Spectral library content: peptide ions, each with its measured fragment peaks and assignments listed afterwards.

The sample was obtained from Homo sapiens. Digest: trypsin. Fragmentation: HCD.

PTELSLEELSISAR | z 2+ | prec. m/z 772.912
114.743/5
120.081/11
128.029/5
129.067/6
159.092/14
171.113/19 = a2
171.904/8
175.119/20 = y1
181.097/40 = b2-H2O
199.108/48 = b2
246.157/14 = y2
273.094/8
288.203/39
303.813/9
310.140/51 = b3-H2O
328.150/87 = b3
333.187/66 = y3
413.240/16 = a4
441.237/62 = b4
446.275/15 = y4
510.256/18 = b5-H2O
514.376/10
528.269/13 = b5
533.304/100 = y5
623.344/18 = b6-H2O
629.464/11
646.390/43 = y6
730.200/10
741.211/11
775.433/56 = y7
904.476/96 = y8
1017.559/50 = y9
1081.583/13
1104.592/100 = y10
1217.671/20 = y11
Assignment confidence: 0.99